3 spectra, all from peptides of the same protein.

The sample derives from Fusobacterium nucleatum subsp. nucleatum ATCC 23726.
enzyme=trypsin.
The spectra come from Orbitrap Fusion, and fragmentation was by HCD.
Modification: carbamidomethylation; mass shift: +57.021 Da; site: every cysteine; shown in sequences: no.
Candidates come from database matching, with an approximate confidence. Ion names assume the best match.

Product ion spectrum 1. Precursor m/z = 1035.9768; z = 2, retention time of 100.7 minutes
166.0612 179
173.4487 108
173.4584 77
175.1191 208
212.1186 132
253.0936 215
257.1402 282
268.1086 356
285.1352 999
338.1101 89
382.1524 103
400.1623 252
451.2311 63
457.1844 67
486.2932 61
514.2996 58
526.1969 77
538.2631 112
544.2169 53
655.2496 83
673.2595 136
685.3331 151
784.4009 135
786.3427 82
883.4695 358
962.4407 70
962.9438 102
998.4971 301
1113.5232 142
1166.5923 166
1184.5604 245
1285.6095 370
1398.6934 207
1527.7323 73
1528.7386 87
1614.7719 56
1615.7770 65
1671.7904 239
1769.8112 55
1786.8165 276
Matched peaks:
y1+	175.1191
y3+	451.2311
y4+	538.2631
y5+	685.3331
y6+	784.4009
y7+	883.4695
y8+	998.4971
y9+	1113.5232
y10+	1184.5604
y11+	1285.6095
y12+	1398.6934
y13+	1527.7323
y14+	1614.7719
y15+	1671.7904
y16+	1786.8165
y17++	962.4407
b2+	285.1352
b3+	400.1623
b4+	457.1844
b5+	544.2169
b6+	673.2595
b7+	786.3427
b3-H2O+	382.1524
b6-H2O+	655.2496
a2+	257.1402
internal HD	253.0936
y17++ isotope	962.9438
y13+ isotope	1528.7386
y14+ isotope	1615.7770
Suggested sequence: FHDGSELTADDVVFSFER - confident, 99%

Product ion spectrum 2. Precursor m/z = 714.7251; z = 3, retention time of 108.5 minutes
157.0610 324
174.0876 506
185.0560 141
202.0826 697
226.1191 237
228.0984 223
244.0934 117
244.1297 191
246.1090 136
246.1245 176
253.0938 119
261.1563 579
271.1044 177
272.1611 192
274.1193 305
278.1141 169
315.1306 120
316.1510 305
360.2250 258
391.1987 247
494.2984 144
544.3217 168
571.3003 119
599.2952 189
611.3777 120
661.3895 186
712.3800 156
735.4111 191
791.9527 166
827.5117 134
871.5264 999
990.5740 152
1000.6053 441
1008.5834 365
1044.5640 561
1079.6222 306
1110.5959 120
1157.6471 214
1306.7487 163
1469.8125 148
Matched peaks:
y2+	261.1563
y3+	360.2250
y6+	661.3895
y8+	871.5264
y9+	1008.5834
y10+	1079.6222
y12+	1306.7487
y13+	1469.8125
y13++	735.4111
y14++	791.9527
b2+	202.0826
y2-NH3+	244.1297
y5-NH3++	272.1611
y9-H2O+	990.5740
b2-NH3+	185.0560
b3-H2O+	271.1044
a2+	174.0876
internal SSA-H2O	228.0984
internal SSA	246.1090
internal YN	278.1141
internal LYN	391.1987
internal PITSIV	611.3777
Suggested sequence: NSSSALLYNLAHPITSIVNK - confident, 99%

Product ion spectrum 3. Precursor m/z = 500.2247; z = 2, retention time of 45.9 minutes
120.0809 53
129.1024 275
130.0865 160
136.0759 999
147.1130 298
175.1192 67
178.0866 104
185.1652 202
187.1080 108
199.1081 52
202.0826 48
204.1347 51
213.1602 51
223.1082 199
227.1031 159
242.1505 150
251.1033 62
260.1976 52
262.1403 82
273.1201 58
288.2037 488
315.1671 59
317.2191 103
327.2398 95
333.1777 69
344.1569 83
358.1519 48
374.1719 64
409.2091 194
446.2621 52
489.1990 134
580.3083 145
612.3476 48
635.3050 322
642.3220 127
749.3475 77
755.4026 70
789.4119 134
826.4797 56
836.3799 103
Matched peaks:
y1+	147.1130
y2+	262.1403
y3+	409.2091
y5+	635.3050
y6+	749.3475
y7+	836.3799
b2+	251.1033
y1-H2O+	129.1024
y1-NH3+	130.0865
a2+	223.1082
internal PE-CO	199.1081
internal SN	202.0826
internal PE	227.1031
internal PEF	374.1719
internal PEFD	489.1990
imm. F	120.0809
imm. Y	136.0759
Suggested sequence: YSNPEFDK - confident, 99%

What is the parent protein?
ABC transporter, substrate-binding protein, family 5 (HMPREF0397_0075, D5RA40).

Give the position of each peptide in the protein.
FHDGSELTADDVVFSFER (98-115), NSSSALLYNLAHPITSIVNK (146-165), YSNPEFDK (427-434).

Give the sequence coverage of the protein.
Together they cover 46 out of 500 residues (9%).